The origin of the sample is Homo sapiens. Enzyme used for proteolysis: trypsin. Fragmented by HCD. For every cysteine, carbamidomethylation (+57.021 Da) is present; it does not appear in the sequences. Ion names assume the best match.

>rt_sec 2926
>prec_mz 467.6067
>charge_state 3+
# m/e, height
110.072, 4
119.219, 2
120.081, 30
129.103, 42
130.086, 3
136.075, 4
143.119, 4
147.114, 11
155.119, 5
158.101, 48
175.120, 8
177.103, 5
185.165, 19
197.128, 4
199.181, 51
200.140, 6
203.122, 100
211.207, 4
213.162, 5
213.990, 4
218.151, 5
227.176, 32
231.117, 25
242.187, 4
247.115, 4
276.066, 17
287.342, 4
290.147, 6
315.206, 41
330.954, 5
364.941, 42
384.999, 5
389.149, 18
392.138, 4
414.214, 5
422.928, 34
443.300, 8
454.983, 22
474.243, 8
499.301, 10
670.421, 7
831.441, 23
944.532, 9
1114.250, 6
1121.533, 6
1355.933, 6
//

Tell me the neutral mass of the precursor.
1399.798 Da, found by subtracting 1.00728 from the m/z and multiplying the difference by 3.

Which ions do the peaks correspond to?
147.114 y1+ +K, 218.151 y2+ +A, 315.206 y3+ +P, 443.300 y4+ +K, 831.441 y7+ +CN(deam)L, 944.532 y8+ +L, 231.117 b2+ +MV, 129.103 y1-H2O+, 130.086 y1-NH3+, 200.140 y2-H2O+, 203.122 a2+, 389.149 internal LCN(deam)

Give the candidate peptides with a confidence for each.
MVILLCN(deam)LKPAK - very high, 99%

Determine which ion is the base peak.
Assignment for m/z 203.122: a2+, i.e. the first 2 residues (MV), charge 1+, minus CO.

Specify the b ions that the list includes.
b2.